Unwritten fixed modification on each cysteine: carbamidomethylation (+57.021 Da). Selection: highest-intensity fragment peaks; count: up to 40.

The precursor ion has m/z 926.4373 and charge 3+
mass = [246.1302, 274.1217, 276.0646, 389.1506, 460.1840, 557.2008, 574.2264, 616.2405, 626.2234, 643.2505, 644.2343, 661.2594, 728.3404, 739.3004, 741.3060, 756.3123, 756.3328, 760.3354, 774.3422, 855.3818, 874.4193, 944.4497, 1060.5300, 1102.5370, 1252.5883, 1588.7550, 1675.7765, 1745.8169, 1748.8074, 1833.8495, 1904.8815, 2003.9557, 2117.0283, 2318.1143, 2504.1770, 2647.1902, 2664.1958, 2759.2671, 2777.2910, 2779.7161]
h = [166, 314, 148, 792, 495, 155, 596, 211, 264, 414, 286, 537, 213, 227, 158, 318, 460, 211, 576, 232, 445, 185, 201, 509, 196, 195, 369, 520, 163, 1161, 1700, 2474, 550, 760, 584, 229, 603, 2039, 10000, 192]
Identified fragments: 246.13 is a_2+, 274.12 is b_2+, 276.06 is internal CD, 389.15 is b_3+, 460.18 is b_4+, 557.20 is b_5-NH3+, 574.23 is b_5+, 643.25 is b_6-H2O+, 644.23 is b_6-NH3+, 661.26 is b_6+, 728.34 is y_6+, 756.33 is b_7-H2O+, 774.34 is b_7+, 944.45 is b_9+, 1252.59 is y_24++, 1588.76 is y_14+, 1675.78 is y_15+, 1833.85 is y_17+, 1904.88 is y_18+, 2003.96 is y_19+, 2117.03 is y_20+, 2318.11 is y_22+, 2504.18 is y_24+, 2647.19 is y_25-NH3+, 2664.20 is y_25+, 2777.29 is p+
Putative peptide: LCDANSIVASASYTTLTSGHHLMGDR (90%)
Molecular formula: C115H185N35O41S2
Precursor mass error: -0.3 ppm
Bond coverage: 12 of 25
Protein match: Uncharacterized protein (Amuc_0435, B2UNG1)
Organism: Akkermansia muciniphila
Order not fixed by the main ion series: S10-A11, Y13-H20, H21-R26

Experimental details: The biological source of the sample is Akkermansia muciniphila ATCC BAA-835. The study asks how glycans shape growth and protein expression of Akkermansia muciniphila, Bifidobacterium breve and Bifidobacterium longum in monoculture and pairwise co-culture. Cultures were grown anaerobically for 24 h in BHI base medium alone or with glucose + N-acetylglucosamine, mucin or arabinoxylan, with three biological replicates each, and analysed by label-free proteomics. The proteins were cleaved with trypsin. Instrument of acquisition: timsTOF Pro.